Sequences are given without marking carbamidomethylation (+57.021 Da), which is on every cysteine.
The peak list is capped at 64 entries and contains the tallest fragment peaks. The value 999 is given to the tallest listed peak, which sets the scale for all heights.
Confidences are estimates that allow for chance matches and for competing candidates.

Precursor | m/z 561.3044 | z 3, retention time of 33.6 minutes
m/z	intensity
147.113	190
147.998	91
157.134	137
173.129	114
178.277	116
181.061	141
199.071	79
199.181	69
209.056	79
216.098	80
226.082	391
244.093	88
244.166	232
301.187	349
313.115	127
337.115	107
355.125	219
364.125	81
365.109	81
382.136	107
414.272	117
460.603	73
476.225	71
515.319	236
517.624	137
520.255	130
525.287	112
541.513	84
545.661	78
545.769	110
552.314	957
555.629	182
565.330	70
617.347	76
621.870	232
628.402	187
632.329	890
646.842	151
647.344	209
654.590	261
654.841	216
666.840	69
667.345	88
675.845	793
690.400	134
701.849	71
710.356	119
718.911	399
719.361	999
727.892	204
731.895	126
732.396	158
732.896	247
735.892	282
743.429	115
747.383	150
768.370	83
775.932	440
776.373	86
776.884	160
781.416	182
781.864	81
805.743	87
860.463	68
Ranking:
1) MNGHLRLLNIACAAK - 0.99
Mods: only the fixed ones; Monoisotopic mass: 1680.8916 Da; Matched intensity: 19%; Bonds covered: 11 of 14
What each peak is: 147.113 = y1, 460.603 = y12^3+, 517.624 = y14^3+, 520.255 = y5, 525.287 = b9^2+, 555.629 = precursor-NH3^3+, 565.330 = y10^2+, 617.347 = b11^2+, 621.870 = y11^2+, 690.400 = y12^2+, 718.911 = y13^2+, 747.383 = y7, 775.932 = y14^2+, 860.463 = y8
Likely co-fragmented peptide: ENSSCGRFDITIGPK (3+, m/z 560.94): 244.093 = b2, 244.166 = y2, 301.187 = y3, 414.272 = y4, 515.319 = y5, 628.402 = y6, 743.429 = y7

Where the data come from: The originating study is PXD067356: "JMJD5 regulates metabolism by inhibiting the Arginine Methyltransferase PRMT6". Species listed for the study: Homo sapiens and Mus musculus. Recorded for this sample: genotype: JMJD5 catalytically dead mutant. Digestion protease: trypsin. The spectra come from Orbitrap Fusion Lumos, and fragmentation was by HCD.